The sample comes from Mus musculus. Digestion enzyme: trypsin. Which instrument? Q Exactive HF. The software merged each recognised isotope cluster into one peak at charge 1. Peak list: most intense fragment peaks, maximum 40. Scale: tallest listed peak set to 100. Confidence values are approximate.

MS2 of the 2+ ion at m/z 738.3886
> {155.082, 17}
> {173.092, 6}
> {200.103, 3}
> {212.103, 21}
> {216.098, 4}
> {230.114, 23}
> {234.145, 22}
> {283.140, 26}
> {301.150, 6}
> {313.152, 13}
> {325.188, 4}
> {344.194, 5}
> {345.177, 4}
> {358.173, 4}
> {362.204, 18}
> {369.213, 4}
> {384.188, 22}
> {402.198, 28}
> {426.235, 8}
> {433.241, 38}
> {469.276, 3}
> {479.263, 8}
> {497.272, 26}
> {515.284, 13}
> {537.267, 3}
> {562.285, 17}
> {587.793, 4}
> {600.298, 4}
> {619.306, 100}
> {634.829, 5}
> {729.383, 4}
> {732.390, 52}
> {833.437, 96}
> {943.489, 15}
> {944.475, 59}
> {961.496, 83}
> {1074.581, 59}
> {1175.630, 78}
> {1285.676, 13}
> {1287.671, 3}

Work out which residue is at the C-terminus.
Lysine (K)

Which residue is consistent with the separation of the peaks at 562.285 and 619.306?
The spacing of 57.021 matches glycine (G), whose residue mass is 57.021.

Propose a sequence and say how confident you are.
#1 ATQTLQTLGEAQSK	0.99

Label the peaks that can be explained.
{"155.08": "b2-H2O", "173.09": "b2", "200.10": "AQ internal", "212.10": "TQ-H2O internal", "216.10": "QS internal", "230.11": "TQ internal", "234.15": "y2", "283.14": "b3-H2O", "301.15": "b3", "344.19": "y3-H2O", "345.18": "y3-NH3", "362.20": "y3", "384.19": "b4-H2O", "402.20": "b4", "433.24": "y4", "497.27": "b5-H2O", "515.28": "b5", "562.29": "y5", "619.31": "y6", "729.38": "parent-H2O 2+", "732.39": "y7", "833.44": "y8", "943.49": "y9-H2O", "944.48": "y9-NH3", "961.50": "y9", "1074.58": "y10", "1175.63": "y11", "1285.68": "y12-H2O"}

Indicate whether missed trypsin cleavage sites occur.
It has none.

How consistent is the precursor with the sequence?
Taking 738.3886 as the calculated m/z, the error equals -0.1 ppm.

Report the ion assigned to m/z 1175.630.
m/z 1175.630: y11, the last 11 residues (TLQTLGEAQSK), charge 1+.

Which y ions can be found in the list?
y2, y3, y4, y5, y6, y7, y8, y9, y10 and y11.